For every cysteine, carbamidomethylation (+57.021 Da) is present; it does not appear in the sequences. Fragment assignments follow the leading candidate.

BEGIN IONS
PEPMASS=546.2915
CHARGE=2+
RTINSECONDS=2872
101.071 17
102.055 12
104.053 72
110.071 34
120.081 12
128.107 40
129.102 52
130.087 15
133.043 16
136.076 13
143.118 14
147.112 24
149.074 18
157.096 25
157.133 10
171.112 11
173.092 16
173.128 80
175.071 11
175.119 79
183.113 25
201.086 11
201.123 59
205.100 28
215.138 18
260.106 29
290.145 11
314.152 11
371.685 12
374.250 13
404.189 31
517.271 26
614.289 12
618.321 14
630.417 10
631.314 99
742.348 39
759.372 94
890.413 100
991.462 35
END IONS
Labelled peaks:
mz,ion
102.055,immonium E
129.102,y1-H2O
130.087,y1-NH3
133.043,immonium C(cam)
147.112,y1
175.071,a2
630.417,y5
What it could be:
1. SDCVEILKK: 90%
Modified residues: only the fixed ones
Theoretical neutral mass: 1090.5692 Da
Precursor error: -0.7 ppm
Cleavages seen: 2 of 8
From protein: Reversion-inducing cysteine-rich protein with Kazal motifs (Reck, Q9Z0J1)
Position in protein: 434-442
Species: Mus musculus
Neutral mass: 1090.568 Da
Residues the ladder does not order: S1-V4, E5-K8

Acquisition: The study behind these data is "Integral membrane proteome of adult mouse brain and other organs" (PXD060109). Material from Mus musculus was analysed. Sample details: genotype: wild type; material: lung; extract: integral membrane fraction (carbonate-extracted); time: adult. The sample was digested using trypsin.